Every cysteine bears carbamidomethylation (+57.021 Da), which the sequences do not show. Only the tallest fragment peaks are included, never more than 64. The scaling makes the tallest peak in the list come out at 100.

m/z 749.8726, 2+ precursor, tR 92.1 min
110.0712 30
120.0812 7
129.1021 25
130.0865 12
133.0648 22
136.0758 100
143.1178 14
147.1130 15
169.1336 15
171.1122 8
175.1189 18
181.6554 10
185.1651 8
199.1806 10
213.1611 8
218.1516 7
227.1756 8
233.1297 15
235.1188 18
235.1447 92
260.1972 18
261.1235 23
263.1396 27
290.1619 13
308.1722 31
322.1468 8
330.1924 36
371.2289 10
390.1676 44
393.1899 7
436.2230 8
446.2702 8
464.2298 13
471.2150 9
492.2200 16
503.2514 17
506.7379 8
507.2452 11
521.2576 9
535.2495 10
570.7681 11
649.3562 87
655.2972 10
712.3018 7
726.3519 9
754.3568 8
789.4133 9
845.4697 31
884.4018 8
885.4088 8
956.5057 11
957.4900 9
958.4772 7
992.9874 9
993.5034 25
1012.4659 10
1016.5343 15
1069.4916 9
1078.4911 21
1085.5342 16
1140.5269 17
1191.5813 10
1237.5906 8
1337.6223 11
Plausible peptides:
  GIHISAYSYASMAK - 90%
Formula: C67H103N17O20S | Calculated monoisotopic mass: 1497.7286 Da | Intensity explained: 26% | Backbone bonds with an ion: 6 of 13 | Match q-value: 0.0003 | Species: Mycobacterium tuberculosis | Measured neutral mass: 1497.731 Da
Matched peaks: y1 = 147.11; y2 = 218.15; y4 = 436.22; y10 = 1078.49; y11 = 1191.58; b2 = 171.11; b3 = 308.17; y1-H2O = 129.10; y1-NH3 = 130.09; b3-H2O = 290.16; a2 = 143.12; imm. H = 110.07; imm. Y = 136.08

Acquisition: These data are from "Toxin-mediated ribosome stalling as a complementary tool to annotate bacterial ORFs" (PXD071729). The analysed material came from Mycobacterium tuberculosis H37Rv. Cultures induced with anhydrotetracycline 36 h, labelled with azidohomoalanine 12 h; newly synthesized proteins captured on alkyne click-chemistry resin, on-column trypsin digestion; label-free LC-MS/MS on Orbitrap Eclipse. The digestion used trypsin. Tandem mass spectra were obtained on Orbitrap Eclipse.